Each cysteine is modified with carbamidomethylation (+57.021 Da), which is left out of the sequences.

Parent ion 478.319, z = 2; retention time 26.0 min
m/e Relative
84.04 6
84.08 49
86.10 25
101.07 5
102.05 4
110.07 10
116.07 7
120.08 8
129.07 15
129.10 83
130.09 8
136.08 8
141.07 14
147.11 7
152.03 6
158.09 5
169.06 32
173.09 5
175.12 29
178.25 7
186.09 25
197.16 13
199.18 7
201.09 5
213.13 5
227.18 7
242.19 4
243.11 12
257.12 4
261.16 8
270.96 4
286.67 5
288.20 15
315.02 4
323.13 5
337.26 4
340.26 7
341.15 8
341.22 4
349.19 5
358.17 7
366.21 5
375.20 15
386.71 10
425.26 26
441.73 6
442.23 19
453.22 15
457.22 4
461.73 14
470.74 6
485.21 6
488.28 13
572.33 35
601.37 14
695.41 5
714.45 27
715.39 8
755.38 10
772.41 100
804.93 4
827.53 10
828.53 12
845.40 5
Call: KLIIINNK (secure, 99%)
Modifications: none
Chemical formula: C44H82N12O11
Monoisotopic mass: 954.6226 Da
Bond coverage: 7 of 7
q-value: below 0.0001
Order taken from the database: none
Peak identities: [(84.08, "imm. K-NH3"), (86.10, "imm. L/I"), (129.10, "y1-H2O"), (130.09, "y1-NH3"), (147.11, "y1"), (242.19, "b2"), (261.16, "y2"), (337.26, "b3-H2O"), (358.17, "y3-NH3"), (375.20, "y3"), (488.28, "y4"), (601.37, "y5"), (714.45, "y6"), (827.53, "y7")]

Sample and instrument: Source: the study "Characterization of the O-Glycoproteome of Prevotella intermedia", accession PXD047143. Material from Prevotella intermedia ATCC 25611 = DSM 20706 was analysed. Protease: trypsin. Instrument used: Orbitrap Fusion Lumos.